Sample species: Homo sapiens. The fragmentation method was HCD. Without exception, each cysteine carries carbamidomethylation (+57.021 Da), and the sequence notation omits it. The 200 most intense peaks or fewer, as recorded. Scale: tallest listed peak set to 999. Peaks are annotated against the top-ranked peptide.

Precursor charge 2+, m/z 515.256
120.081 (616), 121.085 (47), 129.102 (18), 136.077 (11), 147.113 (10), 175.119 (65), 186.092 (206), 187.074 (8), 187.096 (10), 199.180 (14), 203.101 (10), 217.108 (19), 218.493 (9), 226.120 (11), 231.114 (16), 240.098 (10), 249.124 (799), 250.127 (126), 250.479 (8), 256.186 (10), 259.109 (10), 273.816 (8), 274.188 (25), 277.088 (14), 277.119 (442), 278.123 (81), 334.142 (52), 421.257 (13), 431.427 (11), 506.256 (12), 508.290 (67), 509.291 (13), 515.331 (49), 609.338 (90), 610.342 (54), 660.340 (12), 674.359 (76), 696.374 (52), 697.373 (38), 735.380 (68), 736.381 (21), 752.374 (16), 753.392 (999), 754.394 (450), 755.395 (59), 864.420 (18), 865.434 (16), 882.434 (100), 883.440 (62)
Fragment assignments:
175.119: y1
274.188: y2
421.257: y3
508.290: y4
609.338: y5
696.374: y6
753.392: y7
882.434: y8
277.119: b2
334.142: b3
735.380: y7-H2O
864.420: y8-H2O
259.109: b2-H2O
249.124: a2
120.081: immonium F
121.085: immonium F iso1
250.127: a2 iso1
278.123: b2 iso1
509.291: y4 iso1
610.342: y5 iso1
697.373: y6 iso1
736.381: y7-H2O iso1
754.394: y7 iso1
755.395: y7 iso2
883.440: y8 iso1
Peptide matches:
- FEGSTSFVR, probability 99%
Modified residues: none; Formula: C46H68N12O15; Monoisotopic mass: 1028.4927 Da; Intensity explained: 88%; From protein: Syntaxin-binding protein 6 (STXBP6, Q8NFX7); Protein positions: 68-76